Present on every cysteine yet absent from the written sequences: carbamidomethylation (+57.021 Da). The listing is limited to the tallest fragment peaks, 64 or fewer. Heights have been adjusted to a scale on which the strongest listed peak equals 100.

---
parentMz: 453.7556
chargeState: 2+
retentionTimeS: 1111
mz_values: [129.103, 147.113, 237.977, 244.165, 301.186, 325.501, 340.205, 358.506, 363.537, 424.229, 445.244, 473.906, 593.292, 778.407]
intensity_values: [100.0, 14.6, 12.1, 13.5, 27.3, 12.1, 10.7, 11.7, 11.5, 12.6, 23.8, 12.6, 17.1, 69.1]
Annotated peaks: 147.113 (y1), 244.165 (y2), 301.186 (y3), 593.292 (y5), 778.407 (y7), 129.103 (y1-H2O), 445.244 (precursor-NH3^2)
Proposed peptide: KGKYEGPK
Probability: 0.99
Mods: none; Formula: C41H67N11O12; Mass error: -0.5 ppm; Cleavages seen: 5 of 7; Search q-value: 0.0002; Species: Homo sapiens; Neutral mass: 905.497 Da; Order taken from the database: G2-K3, Y4-E5

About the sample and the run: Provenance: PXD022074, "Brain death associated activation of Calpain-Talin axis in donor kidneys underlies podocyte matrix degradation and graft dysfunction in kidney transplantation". Species: Homo sapiens. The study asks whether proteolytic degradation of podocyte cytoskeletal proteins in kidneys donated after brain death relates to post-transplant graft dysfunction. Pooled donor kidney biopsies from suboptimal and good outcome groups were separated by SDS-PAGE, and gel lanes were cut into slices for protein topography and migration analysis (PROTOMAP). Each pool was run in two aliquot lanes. Recorded for this sample: run type: fraction series; material: kidney cortex biopsy, pooled; fraction: gel slice 13. The protein sample was treated with trypsin for digestion. Spectra were acquired on Q Exactive HF.